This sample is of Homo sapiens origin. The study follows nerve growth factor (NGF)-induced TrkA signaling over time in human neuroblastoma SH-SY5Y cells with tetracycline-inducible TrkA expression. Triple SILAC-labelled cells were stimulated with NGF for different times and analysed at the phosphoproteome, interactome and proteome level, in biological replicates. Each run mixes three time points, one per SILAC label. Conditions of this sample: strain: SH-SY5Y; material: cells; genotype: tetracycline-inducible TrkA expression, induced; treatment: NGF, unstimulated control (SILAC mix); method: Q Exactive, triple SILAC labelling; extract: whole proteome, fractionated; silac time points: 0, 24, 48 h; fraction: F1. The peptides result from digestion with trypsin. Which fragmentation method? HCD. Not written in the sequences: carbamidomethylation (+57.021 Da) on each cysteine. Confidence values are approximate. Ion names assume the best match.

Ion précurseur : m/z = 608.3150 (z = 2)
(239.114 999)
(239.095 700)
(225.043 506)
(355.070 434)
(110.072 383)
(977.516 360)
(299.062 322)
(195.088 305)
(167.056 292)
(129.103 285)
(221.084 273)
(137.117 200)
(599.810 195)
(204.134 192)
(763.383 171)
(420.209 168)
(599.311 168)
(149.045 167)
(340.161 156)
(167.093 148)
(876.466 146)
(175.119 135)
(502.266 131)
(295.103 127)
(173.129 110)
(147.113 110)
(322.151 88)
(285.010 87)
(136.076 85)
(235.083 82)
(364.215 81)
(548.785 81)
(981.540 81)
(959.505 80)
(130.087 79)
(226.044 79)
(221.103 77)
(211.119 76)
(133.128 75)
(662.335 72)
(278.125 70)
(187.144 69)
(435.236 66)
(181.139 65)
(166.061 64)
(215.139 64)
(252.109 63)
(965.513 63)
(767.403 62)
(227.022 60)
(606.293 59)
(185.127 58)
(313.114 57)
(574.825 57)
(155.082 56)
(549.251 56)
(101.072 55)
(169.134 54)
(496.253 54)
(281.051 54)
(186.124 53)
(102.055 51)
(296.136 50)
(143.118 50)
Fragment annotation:
102.055 immonium E
110.072 immonium H
129.103 y1-H2O+
130.087 y1-NH3+
147.113 y1+
186.124 y2-H2O+
204.134 y2+
211.119 a2+
221.103 b2-H2O+
239.114 b2+
322.151 b3-H2O+
340.161 b3+
420.209 y4+
435.236 b4-H2O+
548.785 y10-H2O++
549.251 y5+
599.311 precursor-H2O++
599.810 precursor-H2O++ 13C
662.335 y6+
763.383 y7+
876.466 y8+
959.505 y9-H2O+
977.516 y9+
Leading candidate: THTITIESEGK 0.99
Mods: none
Formula: C51H86N14O20
Theoretical neutral mass: 1214.6143 Da
Precursor error: +1.0 ppm
Share of listed intensity explained: 42%
From protein: Chromodomain-helicase-DNA-binding protein 7 (CHD7, Q9P2D1)
Protein's organism: Homo sapiens
Order not fixed by the main ion series: T1-H2, S8-E9